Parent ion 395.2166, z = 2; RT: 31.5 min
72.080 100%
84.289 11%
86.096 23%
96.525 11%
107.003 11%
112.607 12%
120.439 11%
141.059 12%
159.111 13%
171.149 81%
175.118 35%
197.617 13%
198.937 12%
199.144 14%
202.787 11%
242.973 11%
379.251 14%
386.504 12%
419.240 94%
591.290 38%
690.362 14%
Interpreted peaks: 72.080 immonium V, 419.240 y3, 171.149 a2, 591.290 y5, 175.118 y1, 199.144 b2, 690.362 y6
Potential peptides:
#1 VVGDPFR (95%)
Modifications: none | Chemical formula: C36H56N10O10 | Error: +0.7 ppm | Intensity explained: 68% | Bonds covered: 4 of 6 | Measured neutral mass: 788.419 Da | Residues whose order the peaks leave open: G3-D4, P5-F6

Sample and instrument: The sample comes from Arabidopsis thaliana. The sample: material: seedlings; time: 1 week old; genotype: gyf-1 complemented with pGYF1-GYF1-GFP; treatment: GFP-Trap pull-down; extract: GFP-Trap immunoprecipitate, on-bead digest. Digestion was done with trypsin. The mass spectrometer used was Orbitrap Eclipse, with HCD as the fragmentation method.